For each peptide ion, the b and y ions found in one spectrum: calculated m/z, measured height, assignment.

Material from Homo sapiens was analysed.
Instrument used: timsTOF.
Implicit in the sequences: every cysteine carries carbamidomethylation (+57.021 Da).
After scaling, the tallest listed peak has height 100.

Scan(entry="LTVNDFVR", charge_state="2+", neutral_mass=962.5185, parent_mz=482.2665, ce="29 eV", mzs=[850.442, 749.394, 650.326, 536.283, 421.256, 215.139], intensities=[70, 100, 68, 19, 9, 12], label=["y7", "y6", "y5", "y4", "y3", "b2"])

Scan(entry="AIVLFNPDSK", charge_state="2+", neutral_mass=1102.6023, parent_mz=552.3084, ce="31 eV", mzs=[919.488, 820.420, 707.336, 560.267, 446.225, 397.281, 284.197, 234.145], intensities=[77, 79, 100, 57, 53, 19, 33, 45], label=["y8", "y7", "y6", "y5", "y4", "b4", "b3", "y2"])

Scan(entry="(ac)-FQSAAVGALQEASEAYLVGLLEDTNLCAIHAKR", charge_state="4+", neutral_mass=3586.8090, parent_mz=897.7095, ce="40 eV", mzs=[1502.712, 1431.675, 1215.600, 1144.563, 1143.599, 1015.521, 887.462, 774.378, 703.341, 649.835, 646.320, 348.219], intensities=[57, 30, 23, 18, 34, 30, 53, 21, 100, 53, 58, 59], label=["b15", "b14", "b12", "b11", "y20++", "b10", "b9", "b8", "b7", "y11++", "b6", "y6++"])

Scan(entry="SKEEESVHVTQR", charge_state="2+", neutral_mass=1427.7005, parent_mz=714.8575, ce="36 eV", mzs=[1213.581, 1084.538, 1025.490, 955.496, 926.421, 826.453, 789.362, 739.421, 690.294, 640.353, 503.294, 474.219, 404.225, 303.178], intensities=[40, 55, 30, 100, 61, 66, 60, 49, 44, 70, 85, 62, 95, 98], label=["y10", "y9", "b9", "y8", "b8", "y7", "b7", "y6", "b6", "y5", "y4", "b4", "y3", "y2"])

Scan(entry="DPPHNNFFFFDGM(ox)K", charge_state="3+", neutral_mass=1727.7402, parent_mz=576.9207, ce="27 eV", mzs=[1054.470, 969.421, 907.402, 822.353, 760.333, 758.838, 718.307, 675.284, 613.265, 558.749, 485.214, 466.197, 411.680, 351.170, 338.146], intensities=[60, 34, 63, 42, 67, 58, 54, 44, 100, 83, 49, 45, 82, 68, 52], label=["y8", "b8", "y7", "b7", "y6", "y12++", "b12++", "b6", "y5", "b9++", "b8++", "y4", "b7++", "y3", "b6++"])

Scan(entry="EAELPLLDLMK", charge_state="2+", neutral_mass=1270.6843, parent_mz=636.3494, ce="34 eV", mzs=[1071.612, 942.569, 829.485, 732.432, 653.350, 619.348, 540.266, 506.264, 443.214, 391.237, 330.130], intensities=[25, 19, 100, 28, 38, 57, 21, 40, 26, 32, 45], label=["y9", "y8", "y7", "y6", "b6", "y5", "b5", "y4", "b4", "y3", "b3"])

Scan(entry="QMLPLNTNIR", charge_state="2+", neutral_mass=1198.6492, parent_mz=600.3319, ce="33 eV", mzs=[1071.598, 940.557, 827.473, 730.421, 617.337, 503.294, 373.190, 288.203, 260.106], intensities=[10, 13, 100, 12, 34, 14, 17, 8, 19], label=["y9", "y8", "y7", "y6", "y5", "y4", "b3", "y2", "b2"])

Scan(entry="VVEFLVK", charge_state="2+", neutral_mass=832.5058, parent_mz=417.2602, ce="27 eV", mzs=[734.445, 687.408, 635.376, 588.339, 506.334, 475.255, 359.265, 328.187, 246.181], intensities=[99, 18, 100, 29, 47, 21, 62, 48, 24], label=["y6", "b6", "y5", "b5", "y4", "b4", "y3", "b3", "y2"])

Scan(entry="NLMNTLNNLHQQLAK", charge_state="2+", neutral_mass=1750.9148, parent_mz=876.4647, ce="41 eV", mzs=[1393.755, 1293.637, 1279.712, 1178.664, 1065.580, 951.537, 915.435, 837.494, 724.410, 687.349, 587.351, 574.265, 473.218, 359.175, 331.234], intensities=[37, 93, 50, 58, 90, 43, 71, 100, 92, 55, 97, 93, 59, 95, 85], label=["y12", "b11", "y11", "y10", "y9", "y8", "b8", "y7", "y6", "b6", "y5", "b5", "b4", "b3", "y3"])

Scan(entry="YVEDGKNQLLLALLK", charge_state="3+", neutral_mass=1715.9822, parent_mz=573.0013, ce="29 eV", mzs=[1047.510, 1025.672, 934.427, 911.629, 806.368, 783.570, 777.467, 727.932, 692.325, 672.862, 670.486, 663.411, 605.898, 557.402, 467.717, 444.318, 392.182, 373.281, 263.139], intensities=[11, 8, 19, 14, 18, 9, 18, 100, 15, 19, 25, 28, 21, 14, 38, 33, 11, 26, 14], label=["b9", "y9", "b8", "y8", "b7", "y7", "y14++", "y13++", "b6", "b12++", "y6", "y12++", "y11++", "y5", "b8++", "y4", "b3", "y3", "b2"])